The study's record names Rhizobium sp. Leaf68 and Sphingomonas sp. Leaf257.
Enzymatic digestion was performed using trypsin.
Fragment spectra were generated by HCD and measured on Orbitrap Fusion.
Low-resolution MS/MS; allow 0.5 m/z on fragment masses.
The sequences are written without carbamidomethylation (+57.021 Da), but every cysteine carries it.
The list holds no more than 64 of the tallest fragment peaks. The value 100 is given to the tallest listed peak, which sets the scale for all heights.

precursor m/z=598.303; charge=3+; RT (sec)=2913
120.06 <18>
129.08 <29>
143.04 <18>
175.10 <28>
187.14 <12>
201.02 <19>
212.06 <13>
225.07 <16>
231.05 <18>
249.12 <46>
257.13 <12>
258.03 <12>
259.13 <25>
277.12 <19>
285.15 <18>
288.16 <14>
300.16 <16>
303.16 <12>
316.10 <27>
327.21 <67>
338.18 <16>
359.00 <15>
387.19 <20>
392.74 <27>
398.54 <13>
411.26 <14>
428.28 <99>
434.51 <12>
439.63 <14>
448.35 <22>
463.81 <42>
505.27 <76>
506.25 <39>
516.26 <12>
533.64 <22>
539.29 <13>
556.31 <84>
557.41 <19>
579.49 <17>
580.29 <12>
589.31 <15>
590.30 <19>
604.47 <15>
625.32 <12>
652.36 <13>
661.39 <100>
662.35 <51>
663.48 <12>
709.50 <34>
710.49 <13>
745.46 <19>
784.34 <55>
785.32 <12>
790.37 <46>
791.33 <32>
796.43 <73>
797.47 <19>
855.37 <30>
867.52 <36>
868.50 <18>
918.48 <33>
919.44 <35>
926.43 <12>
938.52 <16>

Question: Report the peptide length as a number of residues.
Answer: 17 residues long.

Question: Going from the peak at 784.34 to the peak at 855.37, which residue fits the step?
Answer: A difference of 71.03 is observed; it matches alanine (A), residue mass 71.04.

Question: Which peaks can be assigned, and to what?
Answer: 175.10 [y1 +R]; 411.26 [y3 +VH]; 539.29 [y4 +Q]; 709.50 [y6 +IG]; 796.43 [y7 +S]; 867.52 [y8 +A]; 434.51 [y8^2]; 938.52 [y9 +A]; 505.27 [y10^2 +A]; 285.15 [b2 +HF]; 143.04 [b2^2]; 556.31 [b5 +EAA]; 327.21 [b6^2 +P]; 784.34 [b7 +M]; 392.74 [b7^2]; 855.37 [b8 +A]; 428.28 [b8^2]; 926.43 [b9 +A]; 463.81 [b9^2]; 590.30 [b12-H2O^2]; 257.13 [a2]; 625.32 [a6]; 120.06 [immonium F]; 557.41 [b5 M+1]; 710.49 [y6 M+1]; 785.32 [b7 M+1]; 797.47 [y7 M+1]; 868.50 [y8 M+1]

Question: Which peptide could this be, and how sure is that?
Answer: HFEAAPMAAASIGQVHR
Conf.: confident, 98%